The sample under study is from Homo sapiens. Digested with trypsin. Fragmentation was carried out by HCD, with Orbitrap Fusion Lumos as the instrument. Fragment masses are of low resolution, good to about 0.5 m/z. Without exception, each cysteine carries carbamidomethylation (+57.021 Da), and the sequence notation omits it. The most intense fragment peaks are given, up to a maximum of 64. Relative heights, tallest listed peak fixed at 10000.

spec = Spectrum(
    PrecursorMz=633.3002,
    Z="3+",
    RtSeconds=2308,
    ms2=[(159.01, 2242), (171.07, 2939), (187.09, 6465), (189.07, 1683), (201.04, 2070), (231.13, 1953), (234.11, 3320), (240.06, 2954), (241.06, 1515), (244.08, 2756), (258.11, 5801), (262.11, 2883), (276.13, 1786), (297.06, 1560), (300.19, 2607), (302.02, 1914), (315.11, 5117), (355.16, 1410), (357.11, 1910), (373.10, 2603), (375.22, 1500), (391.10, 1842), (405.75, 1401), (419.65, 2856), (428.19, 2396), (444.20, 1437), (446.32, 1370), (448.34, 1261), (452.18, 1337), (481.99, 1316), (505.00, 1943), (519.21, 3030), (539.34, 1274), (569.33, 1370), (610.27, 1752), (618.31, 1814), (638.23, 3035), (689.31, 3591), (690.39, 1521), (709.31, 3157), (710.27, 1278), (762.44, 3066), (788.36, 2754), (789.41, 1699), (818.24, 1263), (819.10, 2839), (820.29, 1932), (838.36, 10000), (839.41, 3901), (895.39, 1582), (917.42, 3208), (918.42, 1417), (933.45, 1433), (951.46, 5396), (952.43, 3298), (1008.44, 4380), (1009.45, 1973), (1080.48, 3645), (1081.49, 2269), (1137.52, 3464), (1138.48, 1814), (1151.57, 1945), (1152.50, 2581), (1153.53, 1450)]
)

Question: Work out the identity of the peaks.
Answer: {"276.13": "y2", "391.10": "y3", "519.21": "y4", "618.31": "y5", "689.31": "y6", "788.36": "y7", "917.42": "y8", "1080.48": "y9", "1151.57": "y10", "762.44": "y14^2", "819.10": "y15^2", "262.11": "b2", "375.22": "b3", "818.24": "b8", "258.11": "y2-H2O", "373.10": "y3-H2O", "244.08": "b2-H2O", "357.11": "b3-H2O", "428.19": "b4-H2O", "234.11": "a2", "789.41": "y7 iso1", "918.42": "y8 iso1", "1081.49": "y9 iso1"}

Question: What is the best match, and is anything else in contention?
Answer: CTLADDAAYEVAVKDEK, probability 0.99